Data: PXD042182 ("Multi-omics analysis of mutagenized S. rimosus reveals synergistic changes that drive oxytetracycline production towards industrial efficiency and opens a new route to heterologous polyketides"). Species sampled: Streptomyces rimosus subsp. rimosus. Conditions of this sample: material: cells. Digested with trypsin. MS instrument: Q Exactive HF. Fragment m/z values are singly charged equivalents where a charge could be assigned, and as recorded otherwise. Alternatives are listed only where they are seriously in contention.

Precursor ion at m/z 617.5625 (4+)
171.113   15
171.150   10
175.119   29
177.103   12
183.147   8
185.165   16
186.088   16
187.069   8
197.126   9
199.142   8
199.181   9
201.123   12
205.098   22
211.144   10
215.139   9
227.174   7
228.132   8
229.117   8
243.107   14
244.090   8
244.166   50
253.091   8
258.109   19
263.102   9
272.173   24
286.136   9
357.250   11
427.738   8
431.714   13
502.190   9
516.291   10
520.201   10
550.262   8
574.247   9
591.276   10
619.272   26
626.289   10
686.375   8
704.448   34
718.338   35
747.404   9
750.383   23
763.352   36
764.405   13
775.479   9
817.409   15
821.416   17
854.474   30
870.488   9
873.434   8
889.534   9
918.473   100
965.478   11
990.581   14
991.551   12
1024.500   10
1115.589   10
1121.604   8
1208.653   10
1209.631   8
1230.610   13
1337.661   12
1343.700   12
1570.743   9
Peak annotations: internal AGG at 186.088, internal GGQ at 243.107, y2 at 244.166, b3 at 258.109, y3 at 357.250, b5-H2O at 502.190, b5 at 520.201, a6 at 591.276, b6 at 619.272, y6 at 704.448, b7 at 718.338, y7 at 775.479, b8 at 817.409, y8 at 889.534, y9 at 990.581, y10 at 1121.604, y11 at 1208.653
Call: AGEFDVVVAGGQESMTNAPHLLPK, probability 0.99
PTMs: none
Molecular formula: C108H171N29O35S
Error: -0.2 ppm
Intensity explained: 31%
Bond coverage: 13 of 23
Organism: Streptomyces rimosus
Observed mass: 2466.221 Da
Residues whose order the peaks leave open: A1-E3, F4-D5, A9-E13, P19-L21, P23-K24